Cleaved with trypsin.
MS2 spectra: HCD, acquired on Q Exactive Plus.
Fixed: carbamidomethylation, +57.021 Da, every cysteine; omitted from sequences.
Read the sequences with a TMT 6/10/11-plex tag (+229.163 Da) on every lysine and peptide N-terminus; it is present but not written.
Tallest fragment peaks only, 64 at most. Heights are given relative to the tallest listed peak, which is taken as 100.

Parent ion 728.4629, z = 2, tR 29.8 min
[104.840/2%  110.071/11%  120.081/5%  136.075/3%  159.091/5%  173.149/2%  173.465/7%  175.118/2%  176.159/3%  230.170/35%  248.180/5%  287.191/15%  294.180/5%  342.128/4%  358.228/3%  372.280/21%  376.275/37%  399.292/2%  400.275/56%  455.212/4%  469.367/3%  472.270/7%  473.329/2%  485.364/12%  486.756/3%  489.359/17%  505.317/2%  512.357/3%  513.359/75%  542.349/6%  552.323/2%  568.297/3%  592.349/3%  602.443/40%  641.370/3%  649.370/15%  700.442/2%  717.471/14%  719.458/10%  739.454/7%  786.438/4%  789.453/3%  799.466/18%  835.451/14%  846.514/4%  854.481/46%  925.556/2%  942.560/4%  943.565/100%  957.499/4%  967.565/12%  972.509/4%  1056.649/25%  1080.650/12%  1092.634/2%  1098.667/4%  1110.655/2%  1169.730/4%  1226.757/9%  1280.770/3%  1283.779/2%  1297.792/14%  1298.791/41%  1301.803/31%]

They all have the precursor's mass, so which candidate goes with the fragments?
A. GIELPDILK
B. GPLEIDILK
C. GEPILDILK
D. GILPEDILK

Answer D: GILPEDILK.

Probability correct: 99%
Labelled peaks: 230.170 = whole tag | 287.191 = b1 | 342.128 = internal PED | 372.280 = a2 | 376.275 = y1 | 400.275 = b2 | 455.212 = internal LPED | 485.364 = a3 | 489.359 = y2 | 513.359 = b3 | 568.297 = internal PEDIL | 602.443 = y3 | 700.442 = y4-NH3 | 717.471 = y4 | 719.458 = parent-H2O^2+ | 739.454 = b5 | 846.514 = y5 | 854.481 = b6 | 925.556 = y6-H2O | 943.565 = y6 | 967.565 = b7 | 1056.649 = y7 | 1080.650 = b8 | 1169.730 = y8